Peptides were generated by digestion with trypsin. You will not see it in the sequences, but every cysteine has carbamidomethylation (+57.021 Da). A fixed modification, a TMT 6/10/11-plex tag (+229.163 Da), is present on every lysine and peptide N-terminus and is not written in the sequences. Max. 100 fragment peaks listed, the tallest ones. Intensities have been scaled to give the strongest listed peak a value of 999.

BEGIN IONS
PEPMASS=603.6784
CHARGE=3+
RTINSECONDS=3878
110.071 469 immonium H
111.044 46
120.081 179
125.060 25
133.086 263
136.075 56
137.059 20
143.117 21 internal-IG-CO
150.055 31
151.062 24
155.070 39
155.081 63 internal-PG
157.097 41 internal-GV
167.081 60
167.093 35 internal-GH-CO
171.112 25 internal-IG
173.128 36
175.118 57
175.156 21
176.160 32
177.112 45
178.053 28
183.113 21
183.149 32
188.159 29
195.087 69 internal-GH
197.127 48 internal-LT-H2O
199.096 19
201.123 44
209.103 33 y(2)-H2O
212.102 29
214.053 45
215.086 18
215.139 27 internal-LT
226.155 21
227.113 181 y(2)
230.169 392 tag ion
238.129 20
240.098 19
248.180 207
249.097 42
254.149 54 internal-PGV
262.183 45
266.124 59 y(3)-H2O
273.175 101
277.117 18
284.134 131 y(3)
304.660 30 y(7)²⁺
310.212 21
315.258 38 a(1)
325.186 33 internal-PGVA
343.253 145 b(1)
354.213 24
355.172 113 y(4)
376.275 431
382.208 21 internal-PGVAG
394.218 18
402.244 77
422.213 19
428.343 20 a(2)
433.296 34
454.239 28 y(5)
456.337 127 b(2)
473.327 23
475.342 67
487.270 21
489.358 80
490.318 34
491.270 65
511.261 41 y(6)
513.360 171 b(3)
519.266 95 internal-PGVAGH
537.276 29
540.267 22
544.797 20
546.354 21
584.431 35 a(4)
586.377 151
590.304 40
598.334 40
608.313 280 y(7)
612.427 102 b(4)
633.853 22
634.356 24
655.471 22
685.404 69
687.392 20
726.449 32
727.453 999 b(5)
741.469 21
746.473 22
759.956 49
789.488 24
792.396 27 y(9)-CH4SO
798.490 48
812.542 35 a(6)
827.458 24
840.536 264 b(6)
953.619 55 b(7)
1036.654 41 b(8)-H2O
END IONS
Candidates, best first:
#1 LIGVDILTM[Oxidation]PGVAGHA (99%)
PTMs: oxidation on M9
Formula: C78[13C]4H138N19[15N]O23S
Theoretical neutral mass: 1808.0069 Da
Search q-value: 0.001
Neutral mass: 1808.013 Da
Order not shown by the fragments: T8-M9, H15-A16